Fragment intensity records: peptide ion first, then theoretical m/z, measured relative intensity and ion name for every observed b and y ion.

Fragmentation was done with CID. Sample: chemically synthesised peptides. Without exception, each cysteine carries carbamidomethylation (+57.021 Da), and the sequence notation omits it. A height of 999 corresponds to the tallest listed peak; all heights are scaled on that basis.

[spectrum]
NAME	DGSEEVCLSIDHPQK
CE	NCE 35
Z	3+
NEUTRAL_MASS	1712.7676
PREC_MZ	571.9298
n	mass	abundance	assignment
1	173.0557	33	b2
2	255.1452	39	y4^2+
3	260.0877	91	b3
4	275.1714	11	y2
5	369.2007	57	y6^2+
6	372.2242	74	y3
7	389.1303	45	b4
8	412.7167	77	y7^2+
9	469.2587	64	y8^2+
10	518.1729	66	b5
11	549.2740	277	y9^2+
12	598.8082	706	y10^2+
13	617.2413	23	b6
14	624.3100	39	y5
15	663.3295	999	y11^2+
16	671.7827	20	b12^2+
17	720.3090	51	b13^2+
18	727.8508	565	y12^2+
19	737.3940	32	y6
20	771.3669	781	y13^2+
21	777.2720	10	b7
22	784.3383	31	b14^2+
23	799.8776	30	y14^2+
24	824.4261	16	y7
25	890.3560	9	b8
26	937.5101	7	y8
27	977.3881	5	b9

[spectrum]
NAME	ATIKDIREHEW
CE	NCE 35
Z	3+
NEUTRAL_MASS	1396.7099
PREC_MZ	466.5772
n	mass	abundance	assignment
1	173.0921	7	b2
2	205.0972	65	y1
3	207.6392	1	b4^2+
4	236.1030	1	y3^2+
5	286.1761	4	b3
6	300.6243	1	y4^2+
7	321.6947	1	b6^2+
8	334.1397	29	y2
9	378.6748	3	y5^2+
10	399.7452	11	b7^2+
11	435.2169	655	y6^2+
12	464.2665	1	b8^2+
13	471.1987	3	y3
14	529.2980	999	b5
15	532.7960	218	b9^2+
16	556.7778	52	y8^2+
17	597.3173	351	b10^2+
18	600.2413	7	y4
19	613.3198	90	y9^2+
20	642.3821	2	b6
21	663.8437	14	y10^2+
22	756.3423	2	y5
23	798.4832	3	b7
24	869.4265	3	y6
25	927.5258	1	b8
26	984.4534	3	y7
27	1064.5847	1	b9
28	1112.5483	1	y8

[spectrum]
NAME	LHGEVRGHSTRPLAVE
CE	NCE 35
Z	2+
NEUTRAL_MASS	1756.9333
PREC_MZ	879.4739
n	mass	abundance	assignment
1	251.1503	46	b2
2	308.1717	49	b3
3	318.1660	3	y3
4	437.2143	73	b4
5	487.2518	4	b9^2+
6	505.2749	6	y9^2+
7	528.3028	97	y5
8	533.7856	18	y10^2+
9	536.2827	70	b5
10	537.7756	45	b10^2+
11	611.8362	33	y11^2+
12	615.8262	323	b11^2+
13	661.3704	999	y12^2+
14	664.3525	51	b12^2+
15	684.4039	82	y6
16	692.3839	255	b6
17	720.8946	170	b13^2+
18	749.4053	92	b7
19	754.4024	226	y14^2+
20	756.4131	451	b14^2+
21	785.4516	133	y7
22	805.9473	912	b15^2+
23	822.9319	177	y15^2+
24	872.4836	118	y8
25	886.4642	66	b8
26	973.4962	32	b9
27	1009.5425	194	y9
28	1066.5640	619	y10
29	1074.5439	36	b10
30	1222.6650	13	y11
31	1230.6450	57	b11
32	1321.7335	52	y12
33	1327.6978	2	b12
34	1440.7819	2	b13
35	1450.7761	6	y13
36	1507.7976	10	y14
37	1610.8873	1	b15

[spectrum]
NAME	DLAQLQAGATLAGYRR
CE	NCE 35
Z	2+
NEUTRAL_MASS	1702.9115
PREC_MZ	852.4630
n	mass	abundance	assignment
1	300.1554	13	b3
2	331.2201	1	y2
3	428.2140	14	b4
4	454.2591	5	y8^2+
5	482.7698	8	y9^2+
6	494.2834	7	y3
7	518.2883	9	y10^2+
8	541.2980	21	b5
9	551.3049	7	y4
10	582.3176	14	y11^2+
11	622.3420	8	y5
12	638.8597	32	y12^2+
13	669.3566	8	b6
14	702.8890	24	y13^2+
15	735.4260	12	y6
16	738.4075	30	y14^2+
17	740.3937	25	b7
18	765.4072	8	b15^2+
19	794.9495	999	y15^2+
20	797.4152	23	b8
21	836.4737	20	y7
22	868.4523	6	b9
23	907.5108	8	y8
24	964.5323	29	y9
25	969.5000	5	b10
26	1035.5695	14	y10
27	1082.5841	3	b11
28	1153.6212	3	b12
29	1163.6279	56	y11
30	1210.6426	1	b13
31	1276.7120	5	y12
32	1373.7059	2	b14
33	1404.7706	1	y13
34	1529.8070	28	b15

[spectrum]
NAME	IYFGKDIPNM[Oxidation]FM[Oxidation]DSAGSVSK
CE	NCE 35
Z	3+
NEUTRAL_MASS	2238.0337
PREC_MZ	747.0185
n	mass	abundance	assignment
1	234.1448	22	y2
2	239.1370	2	y5^2+
3	277.1547	113	b2
4	305.1734	3	b5^2+
5	318.1716	1	y7^2+
6	333.2133	18	y3
7	419.2289	4	b7^2+
8	420.2453	18	y4
9	424.2231	26	b3
10	449.2028	12	y9^2+
11	467.7553	5	b8^2+
12	477.2667	64	y5
13	481.2445	8	b4
14	522.7369	58	y10^2+
15	524.7767	22	b9^2+
16	548.3038	39	y6
17	596.2546	77	y11^2+
18	598.2944	117	b10^2+
19	609.3395	31	b5
20	635.3359	58	y7
21	653.2761	33	y12^2+
22	671.8287	53	b11^2+
23	701.8025	999	y13^2+
24	724.3665	73	b6
25	750.3629	11	y8
26	758.3445	40	y14^2+
27	802.8598	20	b13^2+
28	815.8580	13	y15^2+
29	837.4505	529	b7
30	879.9055	42	y16^2+
31	881.8944	36	b15^2+
32	897.3982	86	y9
33	908.4162	239	y17^2+
34	910.4052	39	b16^2+
35	934.5033	14	b8
36	953.9211	19	b17^2+
37	1003.4553	51	b18^2+
38	1044.4667	112	y10
39	1046.9713	35	b19^2+
40	1048.5463	45	b9
41	1063.4821	150	y19^2+
42	1191.5021	9	y11
43	1195.5817	21	b10
44	1305.5449	9	y12
45	1342.6500	6	b11
46	1402.5978	9	y13
47	1489.6854	1	b12
48	1515.6818	3	y14
49	1630.7087	1	y15

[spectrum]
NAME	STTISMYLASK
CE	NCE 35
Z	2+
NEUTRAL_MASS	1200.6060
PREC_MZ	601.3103
n	mass	abundance	assignment
1	189.0870	40	b2
2	234.1448	78	y2
3	290.1347	30	b3
4	291.1683	8	y5^2+
5	305.1819	108	y3
6	400.2046	15	y7^2+
7	403.2187	130	b4
8	418.2660	117	y4
9	490.2508	31	b5
10	507.2704	110	y9^2+
11	557.7943	51	y10^2+
12	581.3293	226	y5
13	621.2913	35	b6
14	712.3698	248	y6
15	784.3546	42	b7
16	799.4019	999	y7
17	897.4387	51	b8
18	912.4859	235	y8
19	968.4758	59	b9
20	1013.5336	362	y9
21	1055.5078	33	b10
22	1114.5813	1	y10

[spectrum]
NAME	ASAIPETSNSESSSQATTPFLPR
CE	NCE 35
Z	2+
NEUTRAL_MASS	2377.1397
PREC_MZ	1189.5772
n	mass	abundance	assignment
1	343.1976	8	b4
2	385.2558	21	y3
3	440.2504	3	b5
4	532.3242	4	y4
5	569.2930	10	b6
6	629.3770	523	y5
7	646.3357	2	y12^2+
8	670.3406	5	b7
9	730.4246	178	y6
10	754.3730	1	y14^2+
11	757.3727	11	b8
12	811.3945	2	y15^2+
13	831.4723	121	y7
14	871.4156	11	b9
15	902.5094	117	y8
16	905.4343	4	y17^2+
17	958.4476	11	b10
18	1018.4820	999	y19^2+
19	1030.5680	42	y9
20	1075.0240	77	y20^2+
21	1087.4902	30	b11
22	1110.5426	16	y21^2+
23	1117.6000	62	y10
24	1174.5222	20	b12
25	1204.6321	61	y11
26	1261.5543	23	b13
27	1291.6641	95	y12
28	1348.5863	17	b14
29	1420.7067	31	y13
30	1476.6449	41	b15
31	1507.7388	54	y14
32	1547.6820	54	b16
33	1621.7816	45	y15
34	1648.7296	81	b17
35	1708.8137	49	y16
36	1749.7773	230	b18
37	1809.8613	49	y17
38	1846.8301	1	b19
39	1938.9039	8	y18
40	1993.8986	29	b20

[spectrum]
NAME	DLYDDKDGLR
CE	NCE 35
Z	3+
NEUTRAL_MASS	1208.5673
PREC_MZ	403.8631
n	mass	abundance	assignment
1	144.6051	1	y2^2+
2	173.1159	6	y3^2+
3	175.1190	22	y1
4	229.1183	177	b2
5	288.2030	14	y2
6	294.6768	9	y5^2+
7	345.2245	22	y3
8	352.1903	104	y6^2+
9	375.6689	14	b6^2+
10	392.1816	111	b3
11	409.7038	42	y7^2+
12	433.1823	5	b7^2+
13	460.2514	26	y4
14	491.2354	999	y8^2+
15	507.2086	19	b4
16	518.2351	1	b9^2+
17	547.7775	9	y9^2+
18	588.3464	15	y5
19	622.2355	2	b5
20	703.3734	1	y6
21	750.3304	1	b6
22	865.3574	1	b7

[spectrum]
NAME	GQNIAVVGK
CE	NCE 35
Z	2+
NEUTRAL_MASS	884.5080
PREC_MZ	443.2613
n	mass	abundance	assignment
1	147.1128	63	y1
2	186.0873	388	b2
3	204.1343	283	y2
4	237.1577	3	y5^2+
5	293.6998	3	y6^2+
6	300.1302	128	b3
7	303.2027	334	y3
8	350.7213	17	y7^2+
9	402.2711	147	y4
10	413.2143	433	b4
11	473.3082	688	y5
12	484.2514	88	b5
13	583.3198	219	b6
14	586.3923	269	y6
15	682.3882	352	b7
16	700.4352	999	y7
17	739.4097	87	b8

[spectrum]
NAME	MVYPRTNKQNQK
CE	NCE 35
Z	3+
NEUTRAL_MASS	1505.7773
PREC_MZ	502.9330
n	mass	abundance	assignment
1	147.1128	1	y1
2	195.1108	1	y3^2+
3	231.1162	125	b2
4	259.1401	1	y4^2+
5	275.1714	5	y2
6	323.1876	4	y5^2+
7	324.1703	5	b5^2+
8	374.6942	4	b6^2+
9	380.2090	6	y6^2+
10	389.2143	7	y3
11	394.1795	38	b3
12	491.2323	319	b4
13	517.2729	11	y4
14	557.3098	415	y9^2+
15	559.7924	5	b9^2+
16	616.8138	2	b10^2+
17	638.8415	999	y10^2+
18	645.3679	7	y5
19	647.3334	6	b5
20	688.3757	497	y11^2+
21	748.3810	1	b6
22	860.4584	1	y7
23	862.4240	2	b7
24	990.5189	2	b8

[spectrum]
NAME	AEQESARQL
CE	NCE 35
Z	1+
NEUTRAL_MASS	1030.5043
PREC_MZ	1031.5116
n	mass	abundance	assignment
1	416.2616	40	y3
2	458.1881	37	b4
3	487.2987	52	y4
4	545.2202	17	b5
5	574.3307	327	y5
6	616.2573	52	b6
7	703.3734	13	y6
8	772.3584	545	b7
9	831.4319	999	y7
10	900.4170	185	b8
11	960.4745	12	y8